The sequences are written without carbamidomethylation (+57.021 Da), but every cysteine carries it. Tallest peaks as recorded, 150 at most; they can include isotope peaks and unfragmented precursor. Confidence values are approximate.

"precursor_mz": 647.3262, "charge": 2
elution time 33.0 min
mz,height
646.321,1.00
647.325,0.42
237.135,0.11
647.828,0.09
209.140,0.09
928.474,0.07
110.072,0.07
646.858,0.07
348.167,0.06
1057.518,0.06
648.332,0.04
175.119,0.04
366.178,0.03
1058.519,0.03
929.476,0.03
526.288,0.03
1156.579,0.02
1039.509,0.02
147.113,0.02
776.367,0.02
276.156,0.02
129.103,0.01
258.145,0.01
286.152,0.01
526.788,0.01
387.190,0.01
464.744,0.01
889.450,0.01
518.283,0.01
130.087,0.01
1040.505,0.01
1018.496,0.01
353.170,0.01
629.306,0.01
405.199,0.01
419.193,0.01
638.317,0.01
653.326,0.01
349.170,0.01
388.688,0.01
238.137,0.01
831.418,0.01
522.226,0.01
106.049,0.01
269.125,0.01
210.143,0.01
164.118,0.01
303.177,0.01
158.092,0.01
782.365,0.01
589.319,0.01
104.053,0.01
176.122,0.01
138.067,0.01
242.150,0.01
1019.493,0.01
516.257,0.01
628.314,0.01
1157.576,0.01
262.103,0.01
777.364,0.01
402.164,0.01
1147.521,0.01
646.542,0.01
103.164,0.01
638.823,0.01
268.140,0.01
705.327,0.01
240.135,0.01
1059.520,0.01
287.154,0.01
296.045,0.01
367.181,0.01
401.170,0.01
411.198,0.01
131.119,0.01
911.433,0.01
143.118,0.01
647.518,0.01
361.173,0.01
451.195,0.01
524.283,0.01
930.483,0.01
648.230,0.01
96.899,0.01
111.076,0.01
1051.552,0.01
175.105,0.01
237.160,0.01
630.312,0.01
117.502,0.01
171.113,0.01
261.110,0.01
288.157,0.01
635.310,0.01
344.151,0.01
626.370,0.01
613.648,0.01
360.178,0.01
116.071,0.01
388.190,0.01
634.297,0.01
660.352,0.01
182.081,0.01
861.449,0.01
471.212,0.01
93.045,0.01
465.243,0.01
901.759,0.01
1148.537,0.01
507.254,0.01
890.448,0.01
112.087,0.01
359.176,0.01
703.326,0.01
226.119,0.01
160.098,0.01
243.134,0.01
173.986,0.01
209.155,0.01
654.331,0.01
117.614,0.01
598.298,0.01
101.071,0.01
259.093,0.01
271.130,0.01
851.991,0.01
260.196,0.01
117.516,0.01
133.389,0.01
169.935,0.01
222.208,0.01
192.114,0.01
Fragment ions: 147.113: y1 | 276.156: y2 | 405.199: y3 | 518.283: y4 | 589.319: y5 | 660.352: y6 | 831.418: y8 | 928.474: y9 | 464.744: y9 2+ | 1057.518: y10 | 1156.579: y11 | 237.135: b2 | 366.178: b3 | 634.297: b6 | 705.327: b7 | 353.170: b7 2+ | 776.367: b8 | 388.688: b8 2+ | 889.450: b9 | 1018.496: b10 | 129.103: y1-H2O | 130.087: y1-NH3 | 258.145: y2-H2O | 387.190: y3-H2O | 1039.509: y10-H2O | 348.167: b3-H2O | 209.140: a2 | 638.317: prec-H2O 2+ | 647.325: prec 2+ | 243.134: internal IQ[Deamidated] | 259.093: internal Q[Deamidated]E | 269.125: internal PGN | 411.198: internal PGNAA | 524.283: internal PGNAAI | 110.072: immonium H | 111.076: immonium H isotope | 210.143: a2 isotope | 238.137: b2 isotope | 349.170: b3-H2O isotope | 367.181: b3 isotope | 388.190: y3-H2O isotope | 465.243: y9 2+ isotope | 638.823: prec-H2O 2+ isotope | 647.828: prec 2+ isotope | 648.332: prec 2+ 2nd isotope | 777.364: b8 isotope | 890.448: b9 isotope | 929.476: y9 isotope | 930.483: y9 2nd isotope | 1019.493: b10 isotope | 1040.505: y10-H2O isotope | 1058.519: y10 isotope | 1059.520: y10 2nd isotope | 1157.576: y11 isotope
Leading candidate: HVEPGNAAIQ[Deamidated]EK (prob. 0.99)
Elemental formula: C55H88N16O20
Monoisotopic mass: 1292.6361 Da
Matched intensity: 51%
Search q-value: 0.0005
From protein: Hydroxyacylglutathione hydrolase, mitochondrial (Hagh, Q99KB8)
Location: 234-245
Stretches of unproven order: G5-N6

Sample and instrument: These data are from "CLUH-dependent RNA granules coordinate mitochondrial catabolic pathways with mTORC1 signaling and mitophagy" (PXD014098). The sample was sourced from Mus musculus. Experimental condition: material: primary hepatocytes; genotype: liver-specific Cluh knockout. The protease used was trypsin. These are HCD spectra acquired on Q Exactive.